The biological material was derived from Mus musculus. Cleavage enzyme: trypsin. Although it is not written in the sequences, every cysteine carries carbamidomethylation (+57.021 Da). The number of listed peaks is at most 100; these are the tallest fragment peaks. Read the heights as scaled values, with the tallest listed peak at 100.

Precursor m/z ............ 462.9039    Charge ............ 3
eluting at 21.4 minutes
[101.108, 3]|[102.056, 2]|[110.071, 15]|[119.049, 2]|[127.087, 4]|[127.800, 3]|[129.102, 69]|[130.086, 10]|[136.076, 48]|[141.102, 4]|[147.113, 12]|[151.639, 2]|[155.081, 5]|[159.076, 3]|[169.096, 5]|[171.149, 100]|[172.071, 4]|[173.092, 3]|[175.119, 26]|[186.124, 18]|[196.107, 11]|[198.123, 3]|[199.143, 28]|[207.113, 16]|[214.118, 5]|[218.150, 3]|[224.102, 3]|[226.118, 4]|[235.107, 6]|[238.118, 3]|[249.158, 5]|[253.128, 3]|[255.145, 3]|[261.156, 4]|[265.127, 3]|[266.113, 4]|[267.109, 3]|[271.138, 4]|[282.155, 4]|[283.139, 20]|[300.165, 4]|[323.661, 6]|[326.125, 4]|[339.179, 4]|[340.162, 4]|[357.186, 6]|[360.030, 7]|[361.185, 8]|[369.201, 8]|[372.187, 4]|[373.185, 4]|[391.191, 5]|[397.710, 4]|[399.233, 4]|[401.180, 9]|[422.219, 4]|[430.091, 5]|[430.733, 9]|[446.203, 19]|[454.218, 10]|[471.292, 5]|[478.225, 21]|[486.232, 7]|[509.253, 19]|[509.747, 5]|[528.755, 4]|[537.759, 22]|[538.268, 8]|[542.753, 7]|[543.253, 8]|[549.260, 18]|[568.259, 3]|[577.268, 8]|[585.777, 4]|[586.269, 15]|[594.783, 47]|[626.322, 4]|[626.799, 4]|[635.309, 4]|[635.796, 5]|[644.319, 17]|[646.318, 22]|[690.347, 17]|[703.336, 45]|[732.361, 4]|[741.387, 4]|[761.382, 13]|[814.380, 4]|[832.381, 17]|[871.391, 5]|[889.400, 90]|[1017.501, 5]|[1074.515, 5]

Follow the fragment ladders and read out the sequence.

From precursor m/z 462.9039 and charge 3+, the neutral mass comes to 1385.690 Da.

y series, read from the C-terminus, starting from water plus a proton (19.018):
y1 175.119: +156.101 = R
y3 391.191: +216.072 = a gap that fits D + T, or E + S (order open)
y4 478.225: +87.034 = S
y5 549.260: +71.035 = A
y6 646.318: +97.058 = P
y7 703.336: +57.018 = G
y8 832.381: +129.045 = E
y9 889.400: +57.019 = G
y10 1017.501: +128.101 = K
y11 1074.515: +57.014 = G
MH+ minus the last y ion: 312.18 = a stretch that the mass alone does not identify

Start at 1.007 (a proton) and follow the b series from the N-terminus:
b2 199.143: +198.136 = maybe V + V
b ion 741.387: +542.244 = a stretch that the mass alone does not identify

b 199.143 plus y 1074.515 differs from the neutral mass plus two protons by 114.05 = N

What the steps support is <198.136>NGKGEGPAS<216.072>R; they leave the rest open.

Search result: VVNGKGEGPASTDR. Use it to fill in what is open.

Gap 198.136 -> VV (198.137)
Gap 216.072 -> TD (216.075)
Peptide mass: 1385.690 Da (calculated).

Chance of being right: 99%
Assigned peaks: 101.108 is Imm-K; 102.056 is Imm-E; 127.087 is int GP-CO; 141.102 is int PA-CO; 155.081 is int GP; 159.076 is int AS; 169.096 is int PA; 171.149 is a2; 172.071 is int NG; 175.119 is y1; 186.124 is int GK; 199.143 is b2; 214.118 is int VN; 226.118 is int GPA; 271.138 is int VNG; 300.165 is int NGK; 323.661 is y6 2+; 357.186 is int NGKG; 372.187 is int GKGE; 373.185 is y3-H2O; 391.191 is y3; 399.233 is int VNGK; 478.225 is y4; 509.253 is y10 2+; 528.755 is y11-H2O 2+; 537.759 is y11 2+; 549.260 is y5; 585.777 is y12-H2O 2+; 586.269 is y12-NH3 2+; 594.783 is y12 2+; 635.309 is y13-H2O 2+; 635.796 is y13-NH3 2+; 644.319 is y13 2+; 646.318 is y6; 703.336 is y7; 741.387 is b8; 814.380 is y8-H2O; 832.381 is y8; 871.391 is y9-H2O; 889.400 is y9; 1017.501 is y10; 1074.515 is y11